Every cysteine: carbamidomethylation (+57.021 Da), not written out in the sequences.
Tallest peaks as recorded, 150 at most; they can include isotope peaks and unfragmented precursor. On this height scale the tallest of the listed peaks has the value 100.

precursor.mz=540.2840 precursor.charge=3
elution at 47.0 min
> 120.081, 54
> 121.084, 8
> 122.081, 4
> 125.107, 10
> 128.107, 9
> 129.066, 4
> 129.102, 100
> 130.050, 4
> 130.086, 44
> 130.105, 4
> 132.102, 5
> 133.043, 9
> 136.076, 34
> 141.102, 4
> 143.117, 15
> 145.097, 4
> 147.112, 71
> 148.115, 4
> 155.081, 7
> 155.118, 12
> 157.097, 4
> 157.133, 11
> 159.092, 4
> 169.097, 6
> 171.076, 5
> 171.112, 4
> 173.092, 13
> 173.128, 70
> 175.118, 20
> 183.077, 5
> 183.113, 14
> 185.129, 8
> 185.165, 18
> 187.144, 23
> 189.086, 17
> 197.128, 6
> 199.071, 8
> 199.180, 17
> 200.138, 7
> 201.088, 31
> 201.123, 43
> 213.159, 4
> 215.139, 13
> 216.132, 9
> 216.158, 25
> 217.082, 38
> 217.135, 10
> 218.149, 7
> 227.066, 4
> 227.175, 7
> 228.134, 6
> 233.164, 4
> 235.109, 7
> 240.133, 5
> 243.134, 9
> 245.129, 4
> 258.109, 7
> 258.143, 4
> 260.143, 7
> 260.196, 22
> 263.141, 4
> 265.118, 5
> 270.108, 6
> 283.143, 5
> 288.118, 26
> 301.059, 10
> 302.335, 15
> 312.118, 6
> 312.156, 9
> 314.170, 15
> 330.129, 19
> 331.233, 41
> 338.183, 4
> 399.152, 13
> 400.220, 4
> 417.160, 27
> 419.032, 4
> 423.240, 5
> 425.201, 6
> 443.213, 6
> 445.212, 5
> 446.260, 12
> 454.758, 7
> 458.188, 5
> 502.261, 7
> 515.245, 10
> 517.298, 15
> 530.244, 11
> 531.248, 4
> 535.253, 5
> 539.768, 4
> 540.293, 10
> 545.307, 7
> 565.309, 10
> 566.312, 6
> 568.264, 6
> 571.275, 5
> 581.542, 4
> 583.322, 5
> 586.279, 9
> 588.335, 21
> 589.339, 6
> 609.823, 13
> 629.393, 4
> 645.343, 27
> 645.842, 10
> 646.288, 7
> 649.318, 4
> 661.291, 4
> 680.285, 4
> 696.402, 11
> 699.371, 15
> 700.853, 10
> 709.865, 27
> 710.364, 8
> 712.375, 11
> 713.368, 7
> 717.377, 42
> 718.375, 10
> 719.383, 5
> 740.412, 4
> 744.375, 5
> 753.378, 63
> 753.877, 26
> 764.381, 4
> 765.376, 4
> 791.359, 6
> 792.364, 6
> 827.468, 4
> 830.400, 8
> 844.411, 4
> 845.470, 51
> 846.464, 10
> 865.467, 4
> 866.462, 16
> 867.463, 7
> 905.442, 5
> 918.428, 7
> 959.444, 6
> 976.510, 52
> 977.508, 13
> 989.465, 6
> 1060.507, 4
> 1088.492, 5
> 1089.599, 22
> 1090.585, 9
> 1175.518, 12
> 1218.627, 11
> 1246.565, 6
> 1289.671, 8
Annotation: 129.102 is y1-H2O+ | 147.112 is y1+ | 173.128 is a2+ | 753.378 is y14++ | 976.510 is y9+ | 845.470 is y8+ | 130.086 is y1-NH3+ | 201.123 is b2+ | 717.377 is y7+ | 331.233 is y3+ | 217.082 is int(SE) | 201.088 is int(EA) | 645.343 is y12++ | 709.865 is y13++ | 417.160 is int(SEAE) | 753.877 is y14++ M+1 | 288.118 is int(SEA) | 1089.599 is y10+ | 260.196 is y2+ | 588.335 is y6+ | 330.129 is int(EAE) | 189.086 is int(SE-CO) | 699.371 is y7-H2O+ | 314.170 is int(AEL) | 517.298 is y5+ | 183.113 is b2-H2O+ | 977.508 is y9+ M+1 | 609.823 is y11++ | 173.092 is int(EA-CO) | 215.139 is int(EL-CO) | 446.260 is y4+ | 530.244 is b5+ | 157.133 is int(AL-CO) | 1218.627 is y11+ | 700.853 is y13-H2O++ | 645.842 is y12++ M+1 | 718.375 is y7+ M+1 | 312.156 is b3-H2O+ | 243.134 is int(EL) | 1289.671 is y12+ | 710.364 is y13++ M+1 | 185.129 is int(AL) | 199.071 is int(SE-H2O) | 258.109 is int(AAD) | 545.307 is y10++ | 260.143 is int(MK) | 589.339 is y6+ M+1 | 443.213 is int(EAEL) | 312.118 is int(EAE-H2O) | 270.108 is int(SEA-H2O) | 423.240 is y8++ | 744.375 is y14-H2O++ | 183.077 is int(EA-H2O) | 445.212 is int(AELM) | 240.133 is int(KE-H2O) | 719.383 is y7+ M+2 | 531.248 is b5+ M+1 | 827.468 is y8-H2O+ | 258.143 is int(KE) | 400.220 is int(KEAA) | 148.115 is y1+ M+1 | 130.105 is y1-H2O+ M+1
First choice: LSEAELMKEAADALK
Match confidence: 99%
Modified residues: none | Theoretical neutral mass: 1617.8284 Da | Precursor mass error: +1.1 ppm | Bonds covered: 14 of 14 | Neutral mass: 1617.830 Da

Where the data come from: The biological material was derived from Giardia duodenalis assemblage B. The peptides come from proteins digested with trypsin. Spectra from Q Exactive HF, fragmentation method HCD.